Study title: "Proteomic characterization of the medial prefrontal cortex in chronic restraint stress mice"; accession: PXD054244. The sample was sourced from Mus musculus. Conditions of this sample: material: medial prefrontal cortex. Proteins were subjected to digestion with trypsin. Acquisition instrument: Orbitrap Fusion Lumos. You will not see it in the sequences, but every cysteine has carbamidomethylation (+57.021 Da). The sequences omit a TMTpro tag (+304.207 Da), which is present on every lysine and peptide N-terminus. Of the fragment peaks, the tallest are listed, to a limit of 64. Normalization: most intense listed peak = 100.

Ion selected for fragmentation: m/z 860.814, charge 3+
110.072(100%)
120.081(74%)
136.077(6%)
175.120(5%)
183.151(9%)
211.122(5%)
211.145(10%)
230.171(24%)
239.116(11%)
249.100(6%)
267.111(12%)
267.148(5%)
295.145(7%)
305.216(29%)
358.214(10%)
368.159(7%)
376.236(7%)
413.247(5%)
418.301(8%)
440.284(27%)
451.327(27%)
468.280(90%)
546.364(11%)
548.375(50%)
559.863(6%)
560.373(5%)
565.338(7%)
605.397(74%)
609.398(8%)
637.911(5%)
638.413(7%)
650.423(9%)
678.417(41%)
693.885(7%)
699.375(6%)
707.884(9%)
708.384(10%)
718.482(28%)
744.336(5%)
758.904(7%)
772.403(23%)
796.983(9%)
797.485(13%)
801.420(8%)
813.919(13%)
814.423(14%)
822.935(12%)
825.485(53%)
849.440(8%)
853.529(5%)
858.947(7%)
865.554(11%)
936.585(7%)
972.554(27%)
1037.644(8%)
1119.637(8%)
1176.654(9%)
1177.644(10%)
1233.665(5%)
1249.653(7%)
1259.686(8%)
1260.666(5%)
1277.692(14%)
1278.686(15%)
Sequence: YPIFFFGTHETAFLGPK, 0.99
Intensity explained: 83%
Observed mass: 2579.420 Da
Residues the ladder does not order: none
What each peak is:
110.072  Imm-H
468.280  b1
120.081  Imm-F
605.397  y3
825.485  b4
548.375  y2
678.417  b3
305.216  tag ion
718.482  y4
440.284  a1
972.554  b5
451.327  y1
772.403  b10²⁺
1278.686  b8 M+1
1277.692  b8
814.423  b11-H2O²⁺ M+1
813.919  b11-H2O²⁺
822.935  b11²⁺
267.111  int. HE
239.116  int. TH
865.554  y5
358.214  int. PIF
211.145  int. PI
708.384  b9²⁺ M+1
183.151  int. PI-CO
707.884  b9²⁺
650.423  a3
1176.654  b7
1119.637  b6
1259.686  b8-H2O
849.440  b12-H2O²⁺
1037.644  y7
368.159  int. THE
565.338  b2
295.145  int. FF
693.885  y10-H2O²⁺
936.585  y6
136.077  Imm-Y
249.100  int. HE-H2O
211.122  int. TH-CO